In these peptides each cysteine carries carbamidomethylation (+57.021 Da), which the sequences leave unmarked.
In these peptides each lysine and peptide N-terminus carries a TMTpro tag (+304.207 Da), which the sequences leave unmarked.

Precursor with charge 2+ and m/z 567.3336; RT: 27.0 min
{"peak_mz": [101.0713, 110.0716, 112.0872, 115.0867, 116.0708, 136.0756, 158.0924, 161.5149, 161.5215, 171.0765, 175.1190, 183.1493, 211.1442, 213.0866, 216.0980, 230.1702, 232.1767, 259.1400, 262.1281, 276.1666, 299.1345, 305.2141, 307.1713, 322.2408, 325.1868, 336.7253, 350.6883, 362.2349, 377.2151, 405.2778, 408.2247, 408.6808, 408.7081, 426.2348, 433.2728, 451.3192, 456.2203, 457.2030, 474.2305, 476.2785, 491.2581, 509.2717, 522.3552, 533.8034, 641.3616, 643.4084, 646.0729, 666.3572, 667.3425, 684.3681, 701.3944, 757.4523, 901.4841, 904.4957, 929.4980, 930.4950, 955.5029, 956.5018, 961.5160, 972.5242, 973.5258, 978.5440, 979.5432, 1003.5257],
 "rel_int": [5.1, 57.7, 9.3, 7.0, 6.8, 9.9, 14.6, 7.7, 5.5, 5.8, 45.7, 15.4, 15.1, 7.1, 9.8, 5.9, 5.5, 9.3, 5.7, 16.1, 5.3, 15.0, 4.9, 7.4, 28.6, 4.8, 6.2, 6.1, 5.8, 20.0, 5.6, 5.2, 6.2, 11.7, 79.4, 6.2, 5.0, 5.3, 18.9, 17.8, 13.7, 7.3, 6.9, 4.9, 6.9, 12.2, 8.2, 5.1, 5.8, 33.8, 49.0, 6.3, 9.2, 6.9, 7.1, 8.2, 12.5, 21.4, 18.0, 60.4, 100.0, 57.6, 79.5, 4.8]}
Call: QPLNTTR - firm
Mods: only the fixed ones | Molecular formula: C42[13C]7H85N13[15N]2O15 | Theoretical neutral mass: 1132.6525 Da | Precursor mass error: +0.1 ppm | Backbone bonds with an ion: 5 of 6 | Organism: Homo sapiens | Precursor neutral mass: 1132.653 Da | Stretches of unproven order: P2-L3
Peak annotations:
* 101.07 = immonium Q
* 112.09 = immonium R-NH3
* 158.09 = y1-NH3
* 175.12 = y1
* 259.14 = y2-NH3
* 276.17 = y2
* 305.21 = tag ion
* 325.19 = internal PLN
* 377.22 = y3
* 405.28 = a1
* 426.23 = internal PLNT
* 433.27 = b1
* 474.23 = y4-NH3
* 491.26 = y4
* 643.41 = b3
* 684.37 = y6-NH3
* 701.39 = y6
* 757.45 = b4

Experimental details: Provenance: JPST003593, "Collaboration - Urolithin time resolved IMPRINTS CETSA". Species of origin: Homo sapiens. Conditions of this sample: strain: HEK293; material: cells; fraction: 8. The protease used was trypsin. Instrument: Q Exactive, HCD.